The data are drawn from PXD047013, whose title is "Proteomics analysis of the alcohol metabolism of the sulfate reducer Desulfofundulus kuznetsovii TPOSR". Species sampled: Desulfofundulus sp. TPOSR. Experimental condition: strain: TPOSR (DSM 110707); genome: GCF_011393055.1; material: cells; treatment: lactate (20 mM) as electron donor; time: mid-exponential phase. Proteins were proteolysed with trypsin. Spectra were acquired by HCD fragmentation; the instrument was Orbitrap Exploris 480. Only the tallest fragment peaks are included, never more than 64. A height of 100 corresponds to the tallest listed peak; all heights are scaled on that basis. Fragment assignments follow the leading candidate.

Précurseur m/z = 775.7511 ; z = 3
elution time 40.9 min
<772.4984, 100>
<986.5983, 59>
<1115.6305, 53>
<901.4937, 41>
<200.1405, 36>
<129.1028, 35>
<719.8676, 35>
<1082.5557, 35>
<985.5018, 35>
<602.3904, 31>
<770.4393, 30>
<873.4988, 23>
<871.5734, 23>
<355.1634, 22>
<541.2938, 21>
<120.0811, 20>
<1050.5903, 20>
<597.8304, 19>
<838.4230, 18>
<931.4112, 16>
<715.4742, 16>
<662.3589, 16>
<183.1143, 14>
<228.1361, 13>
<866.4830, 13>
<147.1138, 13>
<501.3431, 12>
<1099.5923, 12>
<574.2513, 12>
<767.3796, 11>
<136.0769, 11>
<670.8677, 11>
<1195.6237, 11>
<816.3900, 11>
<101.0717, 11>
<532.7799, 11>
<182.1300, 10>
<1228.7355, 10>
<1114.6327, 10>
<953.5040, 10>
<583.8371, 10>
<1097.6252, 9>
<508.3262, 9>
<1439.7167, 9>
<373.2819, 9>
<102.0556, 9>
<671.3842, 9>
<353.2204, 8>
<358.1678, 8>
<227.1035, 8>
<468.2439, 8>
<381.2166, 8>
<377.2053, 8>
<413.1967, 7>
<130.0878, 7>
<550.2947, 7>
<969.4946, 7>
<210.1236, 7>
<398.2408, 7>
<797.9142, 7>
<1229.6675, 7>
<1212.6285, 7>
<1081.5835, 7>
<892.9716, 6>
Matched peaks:
y1 +K: 147.11
y3 +TE: 377.21
y8: 873.50
y9 +I: 986.60
y10 +Q: 1114.63
y12^2+ +PE: 670.87
b3 +QFH: 413.20
b7: 767.38
b8 +A: 838.42
b9 +F: 985.50
b10 +P: 1082.56
y1-H2O: 129.10
y1-NH3: 130.09
y10-NH3: 1097.63
y12-NH3^2+: 662.36
b10-H2O^2+: 532.78
a1: 101.07
internal-GVA: 228.14
internal-PEQ: 355.16
internal-QIVG: 398.24
E immonium: 102.06
F immonium: 120.08
Best hit: QFHPTGVAFPEQIVGQLVTEK
Confidence: 99%
Mods: none | Chemical formula: C107H165N27O31 | Share of listed intensity explained: 36% | Bond coverage: 10 of 20 | Measured neutral mass: 2324.231 Da | Stretches of unproven order: Q1-H3, P4-V7, V14-V18, T19-E20